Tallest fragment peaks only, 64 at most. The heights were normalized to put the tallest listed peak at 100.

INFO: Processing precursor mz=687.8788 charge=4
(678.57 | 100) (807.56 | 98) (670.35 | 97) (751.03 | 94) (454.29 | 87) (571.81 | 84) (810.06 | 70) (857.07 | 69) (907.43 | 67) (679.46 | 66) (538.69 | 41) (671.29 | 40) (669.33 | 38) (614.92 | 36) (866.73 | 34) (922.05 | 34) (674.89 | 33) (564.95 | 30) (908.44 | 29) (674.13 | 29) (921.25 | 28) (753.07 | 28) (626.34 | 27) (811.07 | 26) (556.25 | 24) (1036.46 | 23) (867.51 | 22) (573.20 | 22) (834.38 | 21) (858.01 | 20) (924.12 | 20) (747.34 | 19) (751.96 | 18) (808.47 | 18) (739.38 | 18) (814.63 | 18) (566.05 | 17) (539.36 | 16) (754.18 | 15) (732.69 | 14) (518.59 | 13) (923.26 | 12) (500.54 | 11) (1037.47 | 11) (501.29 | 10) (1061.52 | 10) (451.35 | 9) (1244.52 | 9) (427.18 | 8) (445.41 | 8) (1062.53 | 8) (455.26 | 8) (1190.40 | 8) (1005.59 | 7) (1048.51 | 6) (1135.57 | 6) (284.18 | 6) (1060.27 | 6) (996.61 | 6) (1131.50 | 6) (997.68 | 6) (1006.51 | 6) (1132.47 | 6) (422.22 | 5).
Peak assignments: {"y4": 539.36, "y5": 626.34, "y6": 739.38, "y8": 907.43, "y8 2+": 454.29, "y9": 1036.46, "y10": 1135.57, "y13 2+": 753.07, "y21 3+": 834.38, "b9": 1131.50, "b10": 1244.52, "b12 2+": 751.03, "b13 2+": 807.56, "b14 2+": 857.07, "b15 2+": 921.25, "b17 2+": 1005.59, "b17-H2O 2+": 996.61, "y8 isotope": 908.44, "y9 isotope": 1037.47}
Candidate peptides:
1) TFEIIVHQYIQQLVEPALSM[+15.9949]LQK[+4.0251] (0.99)
PTMs: oxidation on M20 and a SILAC label on K23
Formula: C126H198[2H]4N30O36S
Calculated mass: 2747.4870 Da
Precursor mass error: -0.3 ppm
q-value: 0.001
Observed mass: 2747.486 Da
Order not shown by the fragments: T1-F2, E3-Y9, P16-A17, M20-K23

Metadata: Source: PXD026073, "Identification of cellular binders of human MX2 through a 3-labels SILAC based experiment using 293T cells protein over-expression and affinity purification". The sample was prepared from Homo sapiens. Conditions of this sample: strain: 293T; material: cell lysate; extract: streptavidin affinity purification. The peptides come from proteins digested with trypsin. MS/MS acquired on LTQ Orbitrap Velos. Fragment m/z values are accurate only to about 0.5.